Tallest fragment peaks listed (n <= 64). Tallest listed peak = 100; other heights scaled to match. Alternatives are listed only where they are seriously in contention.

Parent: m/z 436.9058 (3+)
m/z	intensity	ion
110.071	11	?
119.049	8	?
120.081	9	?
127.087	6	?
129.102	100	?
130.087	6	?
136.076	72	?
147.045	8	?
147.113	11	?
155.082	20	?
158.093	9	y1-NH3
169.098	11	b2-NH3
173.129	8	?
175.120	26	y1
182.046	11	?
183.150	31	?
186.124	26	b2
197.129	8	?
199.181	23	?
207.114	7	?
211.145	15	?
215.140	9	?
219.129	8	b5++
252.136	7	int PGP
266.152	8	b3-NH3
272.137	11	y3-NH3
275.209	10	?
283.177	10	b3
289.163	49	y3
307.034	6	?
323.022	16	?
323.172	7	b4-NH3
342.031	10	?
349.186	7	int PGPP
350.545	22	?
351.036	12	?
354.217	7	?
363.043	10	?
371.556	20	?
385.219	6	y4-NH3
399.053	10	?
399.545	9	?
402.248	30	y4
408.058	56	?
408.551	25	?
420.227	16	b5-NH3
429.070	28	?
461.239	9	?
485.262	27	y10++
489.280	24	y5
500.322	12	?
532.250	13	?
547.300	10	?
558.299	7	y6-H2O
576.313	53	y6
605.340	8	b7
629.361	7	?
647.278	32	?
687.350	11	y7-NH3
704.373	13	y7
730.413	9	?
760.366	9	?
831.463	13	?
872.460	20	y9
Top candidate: GKPGPPAQSSLGGR, confident
PTMs: none
Theoretical neutral mass: 1307.6946 Da
Backbone bonds with an ion: 10 of 13
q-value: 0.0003
Order not shown by the fragments: G1-K2, P6-A7

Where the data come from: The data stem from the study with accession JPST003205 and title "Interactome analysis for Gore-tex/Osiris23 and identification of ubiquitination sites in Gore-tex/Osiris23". Sampled organism(s): Drosophila melanogaster. Experimental condition: strain: Schneider 2 (S2) cells; material: cultured cells; medium: Sf-900II serum-free medium. Proteolysis was carried out with trypsin.